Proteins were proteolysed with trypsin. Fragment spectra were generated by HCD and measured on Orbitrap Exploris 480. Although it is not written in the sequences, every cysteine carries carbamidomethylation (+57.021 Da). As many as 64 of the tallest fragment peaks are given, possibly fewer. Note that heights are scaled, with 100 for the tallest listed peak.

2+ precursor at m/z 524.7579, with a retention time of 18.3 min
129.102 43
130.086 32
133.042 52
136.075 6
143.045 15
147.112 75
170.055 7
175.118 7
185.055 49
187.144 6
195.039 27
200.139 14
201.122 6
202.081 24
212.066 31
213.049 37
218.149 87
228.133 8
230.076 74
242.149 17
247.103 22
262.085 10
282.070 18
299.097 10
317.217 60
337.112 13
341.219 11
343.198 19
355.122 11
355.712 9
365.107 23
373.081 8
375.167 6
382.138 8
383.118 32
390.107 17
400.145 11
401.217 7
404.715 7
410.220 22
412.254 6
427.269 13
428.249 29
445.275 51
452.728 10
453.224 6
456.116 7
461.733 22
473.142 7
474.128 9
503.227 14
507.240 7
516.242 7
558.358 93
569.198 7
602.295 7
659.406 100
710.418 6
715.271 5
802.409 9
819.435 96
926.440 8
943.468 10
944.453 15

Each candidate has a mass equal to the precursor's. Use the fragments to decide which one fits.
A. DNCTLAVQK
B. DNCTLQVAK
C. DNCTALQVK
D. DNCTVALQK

Which one? B, DNCTLQVAK.

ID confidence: 99%
Explained peaks: 129.102 -> y1-H2O, 130.086 -> y1-NH3, 133.042 -> imm C(cam), 147.112 -> y1, 200.139 -> y2-H2O, 201.122 -> y2-NH3, 202.081 -> a2, 212.066 -> b2-H2O, 213.049 -> b2-NH3, 218.149 -> y2, 228.133 -> QV internal, 230.076 -> b2, 242.149 -> LQ internal, 262.085 -> CT internal, 317.217 -> y3, 341.219 -> LQV internal, 343.198 -> TLQ internal, 373.081 -> b3-NH3, 375.167 -> CTL internal, 390.107 -> b3, 401.217 -> y7-H2O²⁺, 410.220 -> y7²⁺, 412.254 -> LQVA internal, 428.249 -> y4-NH3, 445.275 -> y4, 473.142 -> b4-H2O, 474.128 -> b4-NH3, 503.227 -> CTLQ internal, 516.242 -> prec-NH3²⁺, 558.358 -> y5, 659.406 -> y6, 715.271 -> b6-NH3, 802.409 -> y7-NH3, 819.435 -> y7